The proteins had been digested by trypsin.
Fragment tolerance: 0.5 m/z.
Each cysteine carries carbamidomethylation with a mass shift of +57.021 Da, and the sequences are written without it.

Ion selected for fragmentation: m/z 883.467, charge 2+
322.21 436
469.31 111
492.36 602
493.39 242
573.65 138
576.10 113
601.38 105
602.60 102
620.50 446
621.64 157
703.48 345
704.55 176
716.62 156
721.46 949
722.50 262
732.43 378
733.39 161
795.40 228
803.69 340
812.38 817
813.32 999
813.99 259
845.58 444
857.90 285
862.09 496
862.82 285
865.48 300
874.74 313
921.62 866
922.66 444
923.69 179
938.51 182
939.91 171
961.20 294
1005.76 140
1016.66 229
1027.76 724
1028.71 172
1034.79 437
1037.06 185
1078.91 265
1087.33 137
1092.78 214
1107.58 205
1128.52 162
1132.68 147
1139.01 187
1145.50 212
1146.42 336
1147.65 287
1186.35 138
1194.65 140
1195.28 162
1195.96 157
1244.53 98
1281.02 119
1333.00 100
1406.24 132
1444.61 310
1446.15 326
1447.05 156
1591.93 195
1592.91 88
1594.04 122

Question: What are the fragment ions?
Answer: 322.21 -> y2 +FR; 492.36 -> y4 +GL; 620.50 -> y5 +Q; 721.46 -> y6 +T; 921.62 -> y8 +SL; 1034.79 -> y9 +L; 812.38 -> y15^2; 601.38 -> b6; 732.43 -> b7 +M; 845.58 -> b8 +L; 1146.42 -> b11 +SLT; 1444.61 -> b14 +QGL; 1591.93 -> b15 +F; 1016.66 -> y9-H2O; 469.31 -> b5-H2O; 1128.52 -> b11-H2O; 874.74 -> parent-H2O^2; 493.39 -> y4 isotope; 621.64 -> y5 isotope; 722.50 -> y6 isotope; 733.39 -> b7 isotope; 922.66 -> y8 isotope; 1592.91 -> b15 isotope

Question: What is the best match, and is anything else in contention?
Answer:
1. [+43.0058]-VSGSINMLSLTQGLFR (prob. 0.90)

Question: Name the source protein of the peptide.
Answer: Small ribosomal subunit protein uS5m (MRPS5, P82675, Homo sapiens), residues 336 to 351.

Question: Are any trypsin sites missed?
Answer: None were missed.